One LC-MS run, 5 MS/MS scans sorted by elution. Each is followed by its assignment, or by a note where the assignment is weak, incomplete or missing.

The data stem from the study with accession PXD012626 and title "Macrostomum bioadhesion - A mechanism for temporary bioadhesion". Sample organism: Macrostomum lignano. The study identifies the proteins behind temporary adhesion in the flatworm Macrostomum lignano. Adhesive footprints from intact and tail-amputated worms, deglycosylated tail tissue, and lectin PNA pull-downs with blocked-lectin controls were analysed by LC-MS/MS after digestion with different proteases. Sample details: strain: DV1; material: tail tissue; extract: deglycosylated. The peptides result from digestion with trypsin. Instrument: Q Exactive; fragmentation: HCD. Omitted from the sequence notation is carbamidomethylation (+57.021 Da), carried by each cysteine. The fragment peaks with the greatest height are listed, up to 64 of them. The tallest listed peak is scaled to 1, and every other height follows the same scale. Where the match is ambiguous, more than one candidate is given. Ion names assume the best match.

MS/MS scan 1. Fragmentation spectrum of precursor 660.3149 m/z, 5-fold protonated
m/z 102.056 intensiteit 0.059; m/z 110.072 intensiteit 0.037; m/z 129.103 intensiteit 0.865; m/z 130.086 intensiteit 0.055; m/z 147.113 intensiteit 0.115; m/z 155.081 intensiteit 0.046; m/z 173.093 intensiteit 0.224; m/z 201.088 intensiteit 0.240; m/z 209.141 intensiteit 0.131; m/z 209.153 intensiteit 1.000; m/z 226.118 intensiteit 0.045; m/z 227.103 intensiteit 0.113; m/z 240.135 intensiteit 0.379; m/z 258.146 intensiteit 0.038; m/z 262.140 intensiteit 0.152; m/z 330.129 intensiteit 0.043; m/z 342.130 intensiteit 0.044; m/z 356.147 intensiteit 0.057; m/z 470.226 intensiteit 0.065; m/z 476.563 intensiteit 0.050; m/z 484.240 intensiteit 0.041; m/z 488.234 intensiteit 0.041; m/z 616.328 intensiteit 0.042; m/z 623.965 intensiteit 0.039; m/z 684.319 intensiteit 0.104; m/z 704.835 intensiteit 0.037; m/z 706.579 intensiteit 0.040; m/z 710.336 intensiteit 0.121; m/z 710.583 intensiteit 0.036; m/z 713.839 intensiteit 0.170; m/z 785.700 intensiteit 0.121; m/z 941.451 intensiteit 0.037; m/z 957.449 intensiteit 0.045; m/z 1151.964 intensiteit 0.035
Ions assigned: [(147.113, "y(1) +K"), (262.140, "y(2) +D"), (488.234, "y(4) +PE"), (616.328, "y(5) +K"), (957.449, "y(8) +PED"), (713.839, "y(12)^2+"), (710.336, "y(18)^3+"), (785.700, "y(20)^3+ +PE"), (201.088, "b(2) +AE"), (330.129, "b(3) +E"), (684.319, "b(6) +KPE"), (941.451, "b(8) +EK"), (623.965, "b(16)^3+"), (129.103, "y(1)-H2O"), (130.086, "y(1)-NH3"), (470.226, "y(4)-H2O"), (704.835, "y(12)-H2O^2+"), (173.093, "a(2)"), (342.130, "internal-PED"), (356.147, "internal-PEE"), (484.240, "internal-EEKP"), (102.056, "Imm-E")]
Matches:
* AEEKPEEKPEDKSEDKPEDKPEDKPEDK isolated at M+2 0.90
Calculated monoisotopic mass: 3294.5263 Da; Share of listed intensity explained: 58%; Bond coverage: 11 of 27; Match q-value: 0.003; Protein's organism: Macrostomum lignano; Neutral mass: 3296.538 Da (M+2 peak)

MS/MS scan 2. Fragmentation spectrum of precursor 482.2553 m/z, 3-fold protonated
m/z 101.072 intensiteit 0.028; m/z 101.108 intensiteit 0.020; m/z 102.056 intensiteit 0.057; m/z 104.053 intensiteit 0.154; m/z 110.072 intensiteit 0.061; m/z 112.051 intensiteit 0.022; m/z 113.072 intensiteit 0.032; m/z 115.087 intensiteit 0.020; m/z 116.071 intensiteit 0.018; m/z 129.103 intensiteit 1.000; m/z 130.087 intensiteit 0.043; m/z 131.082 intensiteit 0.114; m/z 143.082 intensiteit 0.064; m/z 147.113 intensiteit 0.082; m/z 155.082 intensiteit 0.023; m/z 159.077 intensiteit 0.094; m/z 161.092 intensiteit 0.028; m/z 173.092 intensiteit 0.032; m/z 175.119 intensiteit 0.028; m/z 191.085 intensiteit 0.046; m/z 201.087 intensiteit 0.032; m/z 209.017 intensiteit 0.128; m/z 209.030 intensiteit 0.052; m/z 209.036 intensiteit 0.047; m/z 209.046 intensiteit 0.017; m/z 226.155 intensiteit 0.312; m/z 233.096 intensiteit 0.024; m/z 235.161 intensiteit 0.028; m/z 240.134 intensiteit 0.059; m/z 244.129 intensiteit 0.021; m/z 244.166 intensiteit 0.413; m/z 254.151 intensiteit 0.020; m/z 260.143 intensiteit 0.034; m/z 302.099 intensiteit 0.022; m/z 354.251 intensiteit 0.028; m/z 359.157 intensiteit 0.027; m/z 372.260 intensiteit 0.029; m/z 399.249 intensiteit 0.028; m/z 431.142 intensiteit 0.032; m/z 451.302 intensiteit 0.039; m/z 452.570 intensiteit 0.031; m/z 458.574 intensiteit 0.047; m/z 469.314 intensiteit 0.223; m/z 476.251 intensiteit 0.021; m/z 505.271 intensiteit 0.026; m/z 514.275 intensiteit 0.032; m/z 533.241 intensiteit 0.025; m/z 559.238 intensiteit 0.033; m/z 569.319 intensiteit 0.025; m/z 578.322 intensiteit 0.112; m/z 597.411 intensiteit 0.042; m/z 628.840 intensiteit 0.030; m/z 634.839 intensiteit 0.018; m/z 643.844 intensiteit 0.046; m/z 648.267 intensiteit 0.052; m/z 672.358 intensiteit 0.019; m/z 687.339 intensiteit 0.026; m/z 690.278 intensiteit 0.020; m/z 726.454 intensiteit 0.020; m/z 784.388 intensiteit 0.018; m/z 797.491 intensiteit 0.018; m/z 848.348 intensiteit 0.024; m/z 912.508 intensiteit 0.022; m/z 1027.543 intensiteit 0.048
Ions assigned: [(147.113, "y(1) +K"), (244.166, "y(2) +P"), (372.260, "y(3) +K"), (469.314, "y(4) +P"), (235.161, "y(4)^2+"), (597.411, "y(5) +K"), (726.454, "y(6) +E"), (797.491, "y(7) +A"), (399.249, "y(7)^2+"), (912.508, "y(8) +D"), (1027.543, "y(9) +D"), (514.275, "y(9)^2+"), (578.322, "y(10)^2+ +K"), (643.844, "y(11)^2+ +M"), (458.574, "y(12)^3+ +S"), (159.077, "b(2) +AS"), (533.241, "b(5) +MKD"), (648.267, "b(6) +D"), (848.348, "b(8) +AE"), (129.103, "y(1)-H2O"), (130.087, "y(1)-NH3"), (226.155, "y(2)-H2O"), (354.251, "y(3)-H2O"), (451.302, "y(4)-H2O"), (505.271, "y(9)-H2O^2+"), (569.319, "y(10)-H2O^2+"), (634.839, "y(11)-H2O^2+"), (131.082, "a(2)"), (476.251, "prec-H2O^3+"), (173.092, "internal-AE-CO"), (201.087, "internal-AE"), (244.129, "internal-KD"), (260.143, "internal-MK"), (302.099, "internal-DDA"), (359.157, "internal-KDD"), (431.142, "internal-DDAE"), (101.108, "Imm-K"), (102.056, "Imm-E"), (104.053, "Imm-M")]
Matches:
* ASMKDDAEKPKPK 0.99
Calculated monoisotopic mass: 1443.7392 Da; Share of listed intensity explained: 79%; Bond coverage: 12 of 12; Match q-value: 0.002; Neutral mass: 1443.744 Da; Peptide ends: one end was not made by the enzyme

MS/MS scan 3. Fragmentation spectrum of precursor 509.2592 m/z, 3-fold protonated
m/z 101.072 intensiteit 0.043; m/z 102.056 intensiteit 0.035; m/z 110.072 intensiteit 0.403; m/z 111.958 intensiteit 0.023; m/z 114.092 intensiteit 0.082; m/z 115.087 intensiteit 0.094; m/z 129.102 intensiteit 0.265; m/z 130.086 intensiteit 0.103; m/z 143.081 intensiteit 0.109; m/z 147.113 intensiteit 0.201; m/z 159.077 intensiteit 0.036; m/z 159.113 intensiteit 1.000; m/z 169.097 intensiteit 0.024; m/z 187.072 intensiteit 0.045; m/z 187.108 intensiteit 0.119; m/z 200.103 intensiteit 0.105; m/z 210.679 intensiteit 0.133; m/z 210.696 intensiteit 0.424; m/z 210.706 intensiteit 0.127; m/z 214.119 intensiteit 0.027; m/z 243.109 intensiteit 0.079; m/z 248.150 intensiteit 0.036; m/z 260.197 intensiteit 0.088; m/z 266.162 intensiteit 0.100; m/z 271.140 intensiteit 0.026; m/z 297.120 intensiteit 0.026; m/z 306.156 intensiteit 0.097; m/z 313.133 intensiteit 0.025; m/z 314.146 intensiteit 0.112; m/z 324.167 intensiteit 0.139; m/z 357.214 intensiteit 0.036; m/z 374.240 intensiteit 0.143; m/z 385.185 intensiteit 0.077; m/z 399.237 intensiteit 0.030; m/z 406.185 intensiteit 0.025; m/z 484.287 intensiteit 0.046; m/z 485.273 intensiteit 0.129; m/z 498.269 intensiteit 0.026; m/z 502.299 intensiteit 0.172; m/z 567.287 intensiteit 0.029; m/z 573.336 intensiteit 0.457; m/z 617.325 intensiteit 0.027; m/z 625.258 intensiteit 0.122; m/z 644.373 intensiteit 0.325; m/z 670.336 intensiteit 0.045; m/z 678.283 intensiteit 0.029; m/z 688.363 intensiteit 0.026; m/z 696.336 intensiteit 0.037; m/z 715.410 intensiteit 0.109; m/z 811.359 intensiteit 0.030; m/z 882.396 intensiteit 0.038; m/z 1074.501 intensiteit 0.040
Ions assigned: [(147.113, "y(1) +K"), (260.197, "y(2) +I"), (374.240, "y(3) +N"), (502.299, "y(4) +Q"), (573.336, "y(5) +A"), (644.373, "y(6) +A"), (715.410, "y(7) +A"), (1074.501, "y(10) +DED"), (670.336, "y(12)^2+ +HK"), (187.108, "b(2) +SV"), (324.167, "b(3) +H"), (567.287, "b(5) +KD"), (696.336, "b(6) +E"), (811.359, "b(7) +D"), (406.185, "b(7)^2+"), (882.396, "b(8) +A"), (129.102, "y(1)-H2O"), (130.086, "y(1)-NH3"), (357.214, "y(3)-NH3"), (484.287, "y(4)-H2O"), (485.273, "y(4)-NH3"), (169.097, "b(2)-H2O"), (306.156, "b(3)-H2O"), (159.113, "a(2)"), (115.087, "internal-AA-CO"), (143.081, "internal-AA"), (159.077, "internal-DA-CO"), (187.072, "internal-DA"), (200.103, "internal-AQ"), (214.119, "internal-AAA"), (243.109, "internal-QN"), (266.162, "internal-HK"), (271.140, "internal-AAQ"), (314.146, "internal-AQN"), (385.185, "internal-AAQN"), (101.072, "Imm-Q"), (102.056, "Imm-E"), (110.072, "Imm-H")]
Matches:
* SVHKDEDAAAQNIK 0.99
Calculated monoisotopic mass: 1524.7532 Da; Share of listed intensity explained: 81%; Bond coverage: 12 of 13; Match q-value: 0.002; Neutral mass: 1524.756 Da; Peptide ends: one end was not made by the enzyme

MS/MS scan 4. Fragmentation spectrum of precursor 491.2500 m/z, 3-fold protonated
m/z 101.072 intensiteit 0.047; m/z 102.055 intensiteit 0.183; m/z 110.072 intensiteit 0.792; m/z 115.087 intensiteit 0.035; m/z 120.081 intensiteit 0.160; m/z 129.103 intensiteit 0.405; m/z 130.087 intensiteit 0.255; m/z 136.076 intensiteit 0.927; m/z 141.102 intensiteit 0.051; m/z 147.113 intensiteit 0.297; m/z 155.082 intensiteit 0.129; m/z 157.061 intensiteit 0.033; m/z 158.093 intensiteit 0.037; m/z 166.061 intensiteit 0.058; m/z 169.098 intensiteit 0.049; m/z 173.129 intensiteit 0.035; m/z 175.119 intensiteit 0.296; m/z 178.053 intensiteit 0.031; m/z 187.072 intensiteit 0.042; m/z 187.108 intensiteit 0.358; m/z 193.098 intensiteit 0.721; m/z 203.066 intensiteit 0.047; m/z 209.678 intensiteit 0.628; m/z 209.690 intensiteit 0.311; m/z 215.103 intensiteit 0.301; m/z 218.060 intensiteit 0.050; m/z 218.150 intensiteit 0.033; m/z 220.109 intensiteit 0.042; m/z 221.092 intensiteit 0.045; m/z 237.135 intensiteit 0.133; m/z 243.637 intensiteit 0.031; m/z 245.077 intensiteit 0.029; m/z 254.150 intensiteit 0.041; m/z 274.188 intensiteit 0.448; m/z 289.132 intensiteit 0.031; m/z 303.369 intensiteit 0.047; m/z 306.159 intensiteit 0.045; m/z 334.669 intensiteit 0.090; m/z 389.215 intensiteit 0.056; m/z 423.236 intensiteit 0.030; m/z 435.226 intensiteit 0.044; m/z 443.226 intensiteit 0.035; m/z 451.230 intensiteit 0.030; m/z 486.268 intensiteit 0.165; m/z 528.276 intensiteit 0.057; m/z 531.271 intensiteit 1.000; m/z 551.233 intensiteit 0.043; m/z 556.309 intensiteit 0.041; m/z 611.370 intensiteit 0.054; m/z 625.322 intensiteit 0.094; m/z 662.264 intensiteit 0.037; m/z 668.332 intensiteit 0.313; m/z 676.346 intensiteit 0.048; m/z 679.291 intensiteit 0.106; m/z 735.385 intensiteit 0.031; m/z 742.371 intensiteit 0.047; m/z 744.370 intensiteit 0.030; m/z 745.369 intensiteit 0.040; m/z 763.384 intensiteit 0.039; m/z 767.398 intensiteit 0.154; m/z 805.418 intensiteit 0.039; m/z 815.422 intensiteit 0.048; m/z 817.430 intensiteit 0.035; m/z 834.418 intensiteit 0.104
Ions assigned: [(175.119, "y(1) +R"), (274.188, "y(2) +V"), (389.215, "y(3) +D"), (486.268, "y(4) +P"), (243.637, "y(4)^2+"), (443.226, "b(4)"), (556.309, "b(5) +I"), (742.371, "b(7) +AD"), (158.093, "y(1)-NH3"), (169.098, "b(2)-NH3"), (101.072, "Imm-Q"), (102.055, "Imm-E")]
Matches:
* KGQEIADENPDVR isolated at M+1 0.80
Neutral mass: 1470.728 Da (M+1 peak)

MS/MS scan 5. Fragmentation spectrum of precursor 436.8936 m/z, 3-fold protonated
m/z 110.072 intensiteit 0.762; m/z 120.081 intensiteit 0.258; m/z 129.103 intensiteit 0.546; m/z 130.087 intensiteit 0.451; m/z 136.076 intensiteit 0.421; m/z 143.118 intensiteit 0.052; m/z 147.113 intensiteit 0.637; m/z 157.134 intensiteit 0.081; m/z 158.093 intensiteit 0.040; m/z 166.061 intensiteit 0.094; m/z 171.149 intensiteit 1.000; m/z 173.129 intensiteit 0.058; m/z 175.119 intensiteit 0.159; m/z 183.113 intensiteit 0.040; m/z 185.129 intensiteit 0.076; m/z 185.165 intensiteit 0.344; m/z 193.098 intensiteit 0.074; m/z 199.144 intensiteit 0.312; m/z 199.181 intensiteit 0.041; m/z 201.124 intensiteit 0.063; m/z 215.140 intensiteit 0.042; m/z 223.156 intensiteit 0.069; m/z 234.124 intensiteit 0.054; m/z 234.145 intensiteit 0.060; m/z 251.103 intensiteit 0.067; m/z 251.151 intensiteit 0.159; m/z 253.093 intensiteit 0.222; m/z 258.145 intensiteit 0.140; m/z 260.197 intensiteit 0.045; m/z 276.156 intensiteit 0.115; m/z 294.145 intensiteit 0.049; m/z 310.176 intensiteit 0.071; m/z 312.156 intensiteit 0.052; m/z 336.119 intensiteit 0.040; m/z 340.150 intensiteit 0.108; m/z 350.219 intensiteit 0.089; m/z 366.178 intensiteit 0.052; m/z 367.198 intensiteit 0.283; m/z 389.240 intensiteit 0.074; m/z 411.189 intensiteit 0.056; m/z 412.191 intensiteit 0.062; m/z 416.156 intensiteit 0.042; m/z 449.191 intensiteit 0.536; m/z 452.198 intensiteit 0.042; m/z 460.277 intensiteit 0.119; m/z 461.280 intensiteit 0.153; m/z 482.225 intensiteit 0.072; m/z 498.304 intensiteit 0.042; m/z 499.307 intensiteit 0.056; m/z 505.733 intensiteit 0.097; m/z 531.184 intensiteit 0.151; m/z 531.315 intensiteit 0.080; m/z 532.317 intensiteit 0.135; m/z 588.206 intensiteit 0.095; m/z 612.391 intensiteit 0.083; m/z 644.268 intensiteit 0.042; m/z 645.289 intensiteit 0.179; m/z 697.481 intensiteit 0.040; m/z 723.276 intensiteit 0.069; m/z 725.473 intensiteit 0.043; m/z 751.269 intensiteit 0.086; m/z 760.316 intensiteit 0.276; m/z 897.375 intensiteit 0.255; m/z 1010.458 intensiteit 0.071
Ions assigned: [(147.113, "y(1) +K"), (310.176, "y(2) +Y"), (367.198, "y(3) +G"), (482.225, "y(4) +D"), (645.289, "y(5) +Y"), (760.316, "y(6) +D"), (897.375, "y(7) +H"), (449.191, "y(7)^2+"), (1010.458, "y(8) +I"), (505.733, "y(8)^2+"), (199.144, "b(2) +VV"), (129.103, "y(1)-H2O"), (130.087, "y(1)-NH3"), (171.149, "a(2)"), (223.156, "internal-IH-CO"), (251.151, "internal-IH"), (253.093, "internal-HD"), (336.119, "internal-YDG"), (350.219, "internal-VIH"), (366.178, "internal-IHD"), (416.156, "internal-HDY"), (531.184, "internal-HDYD"), (110.072, "Imm-H"), (136.076, "Imm-Y")]
Matches:
* VVVIHDYDGYK isolated at M+1 0.99
Calculated monoisotopic mass: 1306.6558 Da; Share of listed intensity explained: 67%; Bond coverage: 9 of 10; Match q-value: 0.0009; Neutral mass: 1307.659 Da (M+1 peak)